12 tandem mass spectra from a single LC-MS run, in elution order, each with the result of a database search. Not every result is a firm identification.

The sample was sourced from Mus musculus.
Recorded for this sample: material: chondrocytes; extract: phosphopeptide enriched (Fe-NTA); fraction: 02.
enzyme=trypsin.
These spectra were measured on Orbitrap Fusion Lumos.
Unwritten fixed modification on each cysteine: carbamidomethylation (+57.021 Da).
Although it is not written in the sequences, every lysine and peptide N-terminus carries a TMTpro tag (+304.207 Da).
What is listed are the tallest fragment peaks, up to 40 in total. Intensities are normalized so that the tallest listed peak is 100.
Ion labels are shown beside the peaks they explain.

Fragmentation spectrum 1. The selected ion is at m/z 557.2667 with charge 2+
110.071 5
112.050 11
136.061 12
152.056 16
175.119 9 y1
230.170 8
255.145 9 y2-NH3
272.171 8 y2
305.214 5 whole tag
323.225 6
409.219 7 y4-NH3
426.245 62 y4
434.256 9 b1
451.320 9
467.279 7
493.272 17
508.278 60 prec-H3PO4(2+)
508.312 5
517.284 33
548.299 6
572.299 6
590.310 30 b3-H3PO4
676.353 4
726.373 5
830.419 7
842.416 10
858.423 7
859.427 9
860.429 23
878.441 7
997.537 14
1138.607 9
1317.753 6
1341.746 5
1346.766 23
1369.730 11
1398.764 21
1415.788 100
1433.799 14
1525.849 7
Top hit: ESS[+79.9663]PGPR (probable, 90%); alternatively ES[+79.9663]SPGPR (outside chance, 10%)
The doubt is over which residue is modified.
Monoisotopic mass: 1112.5188 Da | Error: +0.0 ppm | Organism: Mus musculus

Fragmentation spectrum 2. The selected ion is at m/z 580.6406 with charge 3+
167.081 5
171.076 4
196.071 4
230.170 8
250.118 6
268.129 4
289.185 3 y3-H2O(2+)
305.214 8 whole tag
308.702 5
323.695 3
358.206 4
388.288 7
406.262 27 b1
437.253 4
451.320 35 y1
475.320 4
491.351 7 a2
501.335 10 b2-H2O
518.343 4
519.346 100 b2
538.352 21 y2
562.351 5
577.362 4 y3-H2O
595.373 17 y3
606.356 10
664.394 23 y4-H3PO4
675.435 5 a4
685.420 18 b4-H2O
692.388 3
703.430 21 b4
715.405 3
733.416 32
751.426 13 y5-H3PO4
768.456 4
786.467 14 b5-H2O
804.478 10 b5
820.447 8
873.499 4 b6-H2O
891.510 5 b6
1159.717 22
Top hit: TLPSTSSS[+79.9663]GSK (favoured, 80%); alternatively TLPSTSS[+79.9663]SGSK (outside chance, 10%)
The doubt is over which residue is modified.
Organism: Mus musculus

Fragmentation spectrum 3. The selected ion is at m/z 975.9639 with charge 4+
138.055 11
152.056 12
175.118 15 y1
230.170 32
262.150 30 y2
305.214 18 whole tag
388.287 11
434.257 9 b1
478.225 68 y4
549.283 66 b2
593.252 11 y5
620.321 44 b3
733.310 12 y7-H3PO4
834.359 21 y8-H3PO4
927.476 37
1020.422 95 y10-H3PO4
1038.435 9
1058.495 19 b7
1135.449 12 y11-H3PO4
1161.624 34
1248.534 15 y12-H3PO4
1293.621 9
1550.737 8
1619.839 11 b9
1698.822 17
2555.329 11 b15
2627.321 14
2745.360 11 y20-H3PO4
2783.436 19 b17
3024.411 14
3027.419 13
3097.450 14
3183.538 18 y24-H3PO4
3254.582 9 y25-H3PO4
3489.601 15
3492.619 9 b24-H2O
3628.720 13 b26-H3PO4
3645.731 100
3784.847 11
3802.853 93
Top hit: EDAPPEDKESESEAKLDGETAS[+79.9663]DSESR (probable, 95%)
Monoisotopic mass: 3899.8255 Da | Error: +0.3 ppm | Organism: Mus musculus

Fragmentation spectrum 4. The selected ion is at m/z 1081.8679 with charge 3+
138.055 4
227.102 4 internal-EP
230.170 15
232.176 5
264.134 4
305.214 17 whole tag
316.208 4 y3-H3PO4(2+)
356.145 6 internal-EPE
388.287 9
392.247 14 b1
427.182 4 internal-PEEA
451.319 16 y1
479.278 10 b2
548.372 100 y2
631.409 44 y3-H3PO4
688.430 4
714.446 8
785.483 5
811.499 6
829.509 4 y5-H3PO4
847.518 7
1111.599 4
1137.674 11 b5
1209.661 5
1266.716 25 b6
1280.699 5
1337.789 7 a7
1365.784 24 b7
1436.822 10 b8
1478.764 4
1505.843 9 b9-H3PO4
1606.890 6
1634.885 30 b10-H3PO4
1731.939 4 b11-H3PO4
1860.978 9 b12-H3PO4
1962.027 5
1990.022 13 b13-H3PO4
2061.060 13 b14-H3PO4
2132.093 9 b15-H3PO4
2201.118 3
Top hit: SSPKEEVAS[+79.9663]EPEEAASPTT[+79.9663]PK (uncertain, 55%); alternatively SSPKEEVAS[+79.9663]EPEEAAS[+79.9663]PTTPK (outside chance, 35%); alternatively SSPKEEVASEPEEAAS[+79.9663]PTT[+79.9663]PK (outside chance, 5%)
The doubt is over which residue is modified.
Organism: Mus musculus

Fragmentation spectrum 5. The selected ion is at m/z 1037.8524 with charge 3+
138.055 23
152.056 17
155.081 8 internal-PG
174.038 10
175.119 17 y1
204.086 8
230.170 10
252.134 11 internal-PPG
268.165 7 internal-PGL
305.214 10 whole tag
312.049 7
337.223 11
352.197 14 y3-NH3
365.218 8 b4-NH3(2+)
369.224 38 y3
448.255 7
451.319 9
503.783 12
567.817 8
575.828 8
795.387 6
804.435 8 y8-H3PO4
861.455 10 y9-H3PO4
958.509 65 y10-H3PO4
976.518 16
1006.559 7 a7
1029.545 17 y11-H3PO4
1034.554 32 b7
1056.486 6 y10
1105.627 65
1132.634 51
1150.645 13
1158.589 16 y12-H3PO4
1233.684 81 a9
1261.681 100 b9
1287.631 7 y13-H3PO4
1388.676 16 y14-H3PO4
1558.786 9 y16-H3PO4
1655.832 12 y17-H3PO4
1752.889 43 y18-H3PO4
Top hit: RTPSNSSVQPPGLTEEAPGPASPT[+79.9663]PPR (favoured, 70%); alternatively RTPSNSSVQPPGLTEEAPGPAS[+79.9663]PTPPR (outside chance, 25%)
The doubt is over which residue is modified.
Organism: Mus musculus

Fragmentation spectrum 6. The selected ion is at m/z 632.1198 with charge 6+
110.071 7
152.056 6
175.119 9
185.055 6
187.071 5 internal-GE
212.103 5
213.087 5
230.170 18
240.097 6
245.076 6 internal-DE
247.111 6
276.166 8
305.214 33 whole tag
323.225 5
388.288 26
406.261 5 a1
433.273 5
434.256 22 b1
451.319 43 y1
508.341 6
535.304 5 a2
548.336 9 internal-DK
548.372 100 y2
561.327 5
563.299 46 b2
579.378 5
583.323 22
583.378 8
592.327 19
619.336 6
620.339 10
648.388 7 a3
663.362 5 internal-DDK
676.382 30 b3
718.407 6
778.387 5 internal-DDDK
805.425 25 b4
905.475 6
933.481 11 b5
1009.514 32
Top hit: EELEQQT[+79.9663]DGDCDEEDDDKDGEVPK (probable, 90%)
Monoisotopic mass: 3786.6761 Da | Error: -0.2 ppm | Organism: Mus musculus

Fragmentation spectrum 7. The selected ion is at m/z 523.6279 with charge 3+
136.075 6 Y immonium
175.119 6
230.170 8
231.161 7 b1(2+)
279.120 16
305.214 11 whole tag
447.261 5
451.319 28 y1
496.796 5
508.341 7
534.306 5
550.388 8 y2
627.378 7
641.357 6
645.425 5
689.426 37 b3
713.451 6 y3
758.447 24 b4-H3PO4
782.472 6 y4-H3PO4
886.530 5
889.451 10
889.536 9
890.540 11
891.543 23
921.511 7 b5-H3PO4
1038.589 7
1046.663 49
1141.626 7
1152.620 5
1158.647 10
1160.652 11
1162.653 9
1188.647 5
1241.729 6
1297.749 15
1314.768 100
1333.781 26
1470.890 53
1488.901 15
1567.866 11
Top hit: RIDS[+79.9663]YVK (secure, 99%)
Monoisotopic mass: 1567.8620 Da | Error: -0.1 ppm | Organism: Mus musculus

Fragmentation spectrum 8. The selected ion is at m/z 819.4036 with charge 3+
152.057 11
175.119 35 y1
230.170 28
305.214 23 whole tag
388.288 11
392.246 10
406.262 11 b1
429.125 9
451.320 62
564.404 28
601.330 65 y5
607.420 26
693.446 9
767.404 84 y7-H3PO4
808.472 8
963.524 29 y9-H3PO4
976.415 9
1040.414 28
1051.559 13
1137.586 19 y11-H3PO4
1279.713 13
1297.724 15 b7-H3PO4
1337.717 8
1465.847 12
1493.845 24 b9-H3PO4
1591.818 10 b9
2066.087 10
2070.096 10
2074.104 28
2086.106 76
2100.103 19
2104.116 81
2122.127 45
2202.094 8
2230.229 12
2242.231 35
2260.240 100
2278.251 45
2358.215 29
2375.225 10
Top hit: TS[+79.9663]SKESSPVPS[+79.9663]PTLDR (uncertain, 50%); alternatively TSS[+79.9663]KESSPVPS[+79.9663]PTLDR (outside chance, 30%)
The doubt is over which residue is modified.
Organism: Mus musculus

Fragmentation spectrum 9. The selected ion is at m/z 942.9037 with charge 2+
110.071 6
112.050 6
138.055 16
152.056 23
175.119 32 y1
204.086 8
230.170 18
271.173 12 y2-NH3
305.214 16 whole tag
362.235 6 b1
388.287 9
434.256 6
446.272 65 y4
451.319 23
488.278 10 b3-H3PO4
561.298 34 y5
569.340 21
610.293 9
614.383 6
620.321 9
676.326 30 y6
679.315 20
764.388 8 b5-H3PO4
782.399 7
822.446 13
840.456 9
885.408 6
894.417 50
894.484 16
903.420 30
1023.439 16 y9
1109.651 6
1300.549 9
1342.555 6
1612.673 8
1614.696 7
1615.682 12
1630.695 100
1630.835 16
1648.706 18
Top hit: GGS[+79.9663]FEMTDDDSAIR (secure, 98%)
Monoisotopic mass: 1883.7933 Da | Error: -0.2 ppm

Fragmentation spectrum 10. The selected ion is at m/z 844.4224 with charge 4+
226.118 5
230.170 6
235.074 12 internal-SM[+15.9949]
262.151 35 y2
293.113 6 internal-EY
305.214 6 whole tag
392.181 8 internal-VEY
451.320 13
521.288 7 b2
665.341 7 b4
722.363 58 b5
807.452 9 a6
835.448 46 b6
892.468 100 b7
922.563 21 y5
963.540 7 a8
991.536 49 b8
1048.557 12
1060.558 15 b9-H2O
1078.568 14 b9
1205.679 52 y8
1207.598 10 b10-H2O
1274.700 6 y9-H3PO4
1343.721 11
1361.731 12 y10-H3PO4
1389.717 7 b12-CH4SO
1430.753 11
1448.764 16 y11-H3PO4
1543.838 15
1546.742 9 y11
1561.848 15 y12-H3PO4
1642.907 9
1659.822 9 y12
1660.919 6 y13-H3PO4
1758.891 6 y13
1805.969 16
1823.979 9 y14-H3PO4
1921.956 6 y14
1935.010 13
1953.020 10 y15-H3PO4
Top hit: SESGGLGVSM[+15.9949]VEYVLSSS[+79.9663]PADKLDSR (probable, 95%)
Monoisotopic mass: 3373.6610 Da | Error: -0.1 ppm | Organism: Mus musculus

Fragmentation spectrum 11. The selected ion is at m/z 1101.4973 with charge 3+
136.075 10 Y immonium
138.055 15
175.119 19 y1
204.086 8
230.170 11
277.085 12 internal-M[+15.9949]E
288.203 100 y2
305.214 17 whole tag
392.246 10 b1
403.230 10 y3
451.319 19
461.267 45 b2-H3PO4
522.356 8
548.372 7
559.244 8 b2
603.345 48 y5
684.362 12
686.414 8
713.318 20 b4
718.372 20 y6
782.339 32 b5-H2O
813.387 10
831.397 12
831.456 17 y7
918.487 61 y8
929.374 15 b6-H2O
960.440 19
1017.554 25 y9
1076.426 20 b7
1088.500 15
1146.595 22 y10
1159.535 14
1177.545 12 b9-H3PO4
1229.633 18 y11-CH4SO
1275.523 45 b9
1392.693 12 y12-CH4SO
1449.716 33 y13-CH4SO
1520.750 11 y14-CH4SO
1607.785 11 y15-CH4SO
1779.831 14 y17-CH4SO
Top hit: SS[+79.9663]PGSM[+15.9949]EQAALGDSAGYM[+15.9949]EVSLDSLDLR (secure, 98%)
Monoisotopic mass: 3301.4692 Da | Error: +0.3 ppm | Organism: Mus musculus

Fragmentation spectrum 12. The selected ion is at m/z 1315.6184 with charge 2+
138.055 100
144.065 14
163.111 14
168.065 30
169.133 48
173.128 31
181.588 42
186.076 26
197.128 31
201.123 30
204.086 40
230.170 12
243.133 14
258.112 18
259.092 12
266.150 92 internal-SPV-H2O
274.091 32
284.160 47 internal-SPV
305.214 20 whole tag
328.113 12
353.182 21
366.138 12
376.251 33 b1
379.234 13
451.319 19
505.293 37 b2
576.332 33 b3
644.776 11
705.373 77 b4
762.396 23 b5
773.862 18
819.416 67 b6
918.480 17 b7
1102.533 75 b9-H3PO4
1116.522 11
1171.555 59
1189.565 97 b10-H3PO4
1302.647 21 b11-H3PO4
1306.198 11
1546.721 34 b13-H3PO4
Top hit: AEAEGGVS[+79.9663]DSLEDIEESPVSII (probable, 85%); alternatively AEAEGGVSDS[+79.9663]LEDIEESPVSII (outside chance, 10%)
The doubt is over which residue is modified.
Monoisotopic mass: 2629.2220 Da | Error: +0.1 ppm | Organism: Mus musculus